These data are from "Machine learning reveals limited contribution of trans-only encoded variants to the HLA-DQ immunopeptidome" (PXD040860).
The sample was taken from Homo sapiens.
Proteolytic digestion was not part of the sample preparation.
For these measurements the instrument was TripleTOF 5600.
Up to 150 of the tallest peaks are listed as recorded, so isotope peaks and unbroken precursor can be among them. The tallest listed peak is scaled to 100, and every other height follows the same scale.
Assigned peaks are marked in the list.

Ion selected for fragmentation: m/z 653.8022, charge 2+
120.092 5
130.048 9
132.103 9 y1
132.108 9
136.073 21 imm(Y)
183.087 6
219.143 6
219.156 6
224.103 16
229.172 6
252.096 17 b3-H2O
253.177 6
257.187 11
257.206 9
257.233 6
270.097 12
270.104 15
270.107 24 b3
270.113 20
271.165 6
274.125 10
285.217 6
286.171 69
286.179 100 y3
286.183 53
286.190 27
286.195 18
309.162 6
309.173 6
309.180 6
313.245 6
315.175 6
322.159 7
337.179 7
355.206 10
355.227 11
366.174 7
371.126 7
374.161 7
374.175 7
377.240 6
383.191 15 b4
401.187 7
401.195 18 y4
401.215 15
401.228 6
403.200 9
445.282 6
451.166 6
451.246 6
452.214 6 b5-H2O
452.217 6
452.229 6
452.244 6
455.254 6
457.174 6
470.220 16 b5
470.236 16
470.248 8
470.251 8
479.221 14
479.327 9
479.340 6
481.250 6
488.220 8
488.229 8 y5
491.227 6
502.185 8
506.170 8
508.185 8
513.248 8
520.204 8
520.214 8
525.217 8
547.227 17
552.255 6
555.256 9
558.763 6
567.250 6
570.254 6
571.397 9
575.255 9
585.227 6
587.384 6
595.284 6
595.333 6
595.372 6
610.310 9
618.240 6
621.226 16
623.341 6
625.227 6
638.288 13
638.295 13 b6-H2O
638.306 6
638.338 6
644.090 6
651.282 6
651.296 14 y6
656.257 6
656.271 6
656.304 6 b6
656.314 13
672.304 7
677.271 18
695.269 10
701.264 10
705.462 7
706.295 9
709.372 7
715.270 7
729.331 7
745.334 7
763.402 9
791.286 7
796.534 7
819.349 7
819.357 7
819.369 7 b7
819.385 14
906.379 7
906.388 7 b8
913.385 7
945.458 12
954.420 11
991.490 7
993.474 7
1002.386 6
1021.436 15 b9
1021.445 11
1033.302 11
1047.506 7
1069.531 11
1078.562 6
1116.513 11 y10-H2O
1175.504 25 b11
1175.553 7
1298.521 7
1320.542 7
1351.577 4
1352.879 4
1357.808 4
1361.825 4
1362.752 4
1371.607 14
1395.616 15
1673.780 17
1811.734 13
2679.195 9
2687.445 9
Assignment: DGPLSWYSDPGL - 0.99
Chemical formula: C60H83N13O20 | Theoretical neutral mass: 1305.5877 Da | Mass error: +1.6 ppm | Intensity explained: 21% | Protein: Tumor necrosis factor ligand superfamily member 9 (TNFSF9, P41273) | Location: 104-115 | Taxon: Homo sapiens | Observed mass: 1305.590 Da | Residues the ladder does not order: D1-P3, P10-G11